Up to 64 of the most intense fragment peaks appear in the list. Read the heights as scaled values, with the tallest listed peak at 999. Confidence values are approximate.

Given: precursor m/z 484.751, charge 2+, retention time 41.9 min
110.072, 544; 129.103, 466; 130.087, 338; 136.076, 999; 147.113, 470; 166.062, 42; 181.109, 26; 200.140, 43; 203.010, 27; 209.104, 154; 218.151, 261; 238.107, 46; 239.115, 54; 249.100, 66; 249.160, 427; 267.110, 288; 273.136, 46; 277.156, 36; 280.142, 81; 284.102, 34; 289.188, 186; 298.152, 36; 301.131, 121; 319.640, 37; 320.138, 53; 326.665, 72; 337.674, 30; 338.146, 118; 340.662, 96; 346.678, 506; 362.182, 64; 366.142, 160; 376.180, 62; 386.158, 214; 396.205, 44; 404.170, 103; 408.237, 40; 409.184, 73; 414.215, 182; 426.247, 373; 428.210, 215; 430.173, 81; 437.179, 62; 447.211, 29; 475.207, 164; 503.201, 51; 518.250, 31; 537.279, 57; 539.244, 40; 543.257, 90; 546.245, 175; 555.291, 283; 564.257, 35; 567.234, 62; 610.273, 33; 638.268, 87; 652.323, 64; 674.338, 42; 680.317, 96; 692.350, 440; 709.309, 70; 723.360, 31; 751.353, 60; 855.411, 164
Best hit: LYHEHAAK, 0.99
PTMs: none; Formula: C44H65N13O12; Intensity explained: 88%; Bond coverage: 7 of 7; Measured neutral mass: 967.487 Da; Residues the ladder does not order: none
Peak identities: 110.072 [H immonium], 129.103 [y1-18], 130.087 [y1-17], 136.076 [Y immonium], 147.113 [y1], 181.109 [HA-28 internal], 200.140 [y2-18], 209.104 [HA internal], 218.151 [y2], 239.115 [HE-28 internal], 249.100 [HE-18 internal], 249.160 [a2], 267.110 [HE internal], 273.136 [YH-28 internal], 277.156 [b2], 280.142 [HAA internal], 289.188 [y3], 301.131 [YH internal], 320.138 [EHA-18 internal], 337.674 [y6-18(2+)], 338.146 [EHA internal], 340.662 [b5(2+)], 346.678 [y6(2+)], 376.180 [b6(2+)], 386.158 [HEH-18 internal], 396.205 [b3-18], 404.170 [HEH internal], 408.237 [y4-18], 409.184 [EHAA internal], 414.215 [b3], 426.247 [y4], 428.210 [y7(2+)], 430.173 [YHE internal], 475.207 [HEHA internal], 537.279 [y5-18], 543.257 [b4], 555.291 [y5], 567.234 [YHEH internal], 652.323 [a5], 674.338 [y6-18], 680.317 [b5], 692.350 [y6], 723.360 [a6], 751.353 [b6], 855.411 [y7]

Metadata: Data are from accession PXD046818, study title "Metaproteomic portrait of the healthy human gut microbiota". The sample: organism: human gut metagenome; material: feces; clinical group: healthy. Proteins were proteolysed with trypsin. Tandem mass spectra were obtained on orbitrap by means of HCD fragmentation.